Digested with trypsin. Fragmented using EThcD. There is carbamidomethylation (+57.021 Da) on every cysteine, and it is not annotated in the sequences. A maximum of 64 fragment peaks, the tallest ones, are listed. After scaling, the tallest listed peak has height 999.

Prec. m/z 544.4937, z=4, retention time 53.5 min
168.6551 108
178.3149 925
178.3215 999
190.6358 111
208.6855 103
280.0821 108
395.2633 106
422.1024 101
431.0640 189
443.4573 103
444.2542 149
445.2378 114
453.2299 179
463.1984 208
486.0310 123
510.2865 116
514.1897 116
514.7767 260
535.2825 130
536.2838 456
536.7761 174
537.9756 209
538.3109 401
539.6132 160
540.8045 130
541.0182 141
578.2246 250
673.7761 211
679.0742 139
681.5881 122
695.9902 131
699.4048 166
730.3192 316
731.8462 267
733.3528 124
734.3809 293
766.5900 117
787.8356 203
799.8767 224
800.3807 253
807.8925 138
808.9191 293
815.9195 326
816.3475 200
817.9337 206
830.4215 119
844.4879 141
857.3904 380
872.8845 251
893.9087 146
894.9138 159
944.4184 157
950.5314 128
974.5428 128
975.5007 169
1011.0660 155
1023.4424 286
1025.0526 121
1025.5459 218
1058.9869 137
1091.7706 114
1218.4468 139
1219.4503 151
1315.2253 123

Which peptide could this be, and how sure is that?
  LCDGDHDIDCKIDGIGPM(+15.99)K (99%)

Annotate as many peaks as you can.
733.3528 → y7
974.5428 → y9
807.8925 → y14²⁺
893.9087 → y16²⁺
830.4215 → z8
799.8767 → z14²⁺
857.3904 → z15²⁺
463.1984 → c4
578.2246 → c5
1218.4468 → c10
673.7761 → c11²⁺
730.3192 → c12²⁺
787.8356 → c13²⁺
816.3475 → c14²⁺
872.8845 → c15²⁺
1023.4424 → c18²⁺
800.3807 → z14²⁺ isotope
1219.4503 → c10 isotope

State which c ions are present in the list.
c4, c5, c10, c11, c12, c13, c14, c15 and c18.

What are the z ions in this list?
z8, z14 and z15.

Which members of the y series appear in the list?
y7, y9, y14 and y16.

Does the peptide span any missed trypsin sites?
Total missed: 1 (after K11).